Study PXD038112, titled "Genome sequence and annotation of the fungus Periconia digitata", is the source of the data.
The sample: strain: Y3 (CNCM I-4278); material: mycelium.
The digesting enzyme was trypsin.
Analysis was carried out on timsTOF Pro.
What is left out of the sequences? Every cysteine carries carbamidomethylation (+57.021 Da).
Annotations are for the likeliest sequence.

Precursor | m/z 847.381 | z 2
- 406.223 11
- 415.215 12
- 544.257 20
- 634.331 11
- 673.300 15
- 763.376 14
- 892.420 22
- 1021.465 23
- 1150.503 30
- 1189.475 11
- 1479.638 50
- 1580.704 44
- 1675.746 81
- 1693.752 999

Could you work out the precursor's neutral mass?
Multiplying (m/z − 1.00728) by 2 gives a neutral mass of 1692.747 Da.

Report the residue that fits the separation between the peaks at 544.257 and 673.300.
Here the gap is 129.043, a match for glutamate (E) with its residue mass of 129.043.

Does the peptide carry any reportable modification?
No, none to report.

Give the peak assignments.
406.223 (y4), 415.215 (b4), 544.257 (b5), 634.331 (y6), 673.300 (b6), 763.376 (y7), 892.420 (y8), 1021.465 (y9), 1150.503 (y10), 1189.475 (b10), 1479.638 (y13), 1693.752 (precursor)

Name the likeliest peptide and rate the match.
LTAEEEEEEEVSATK
Estimated confidence: very high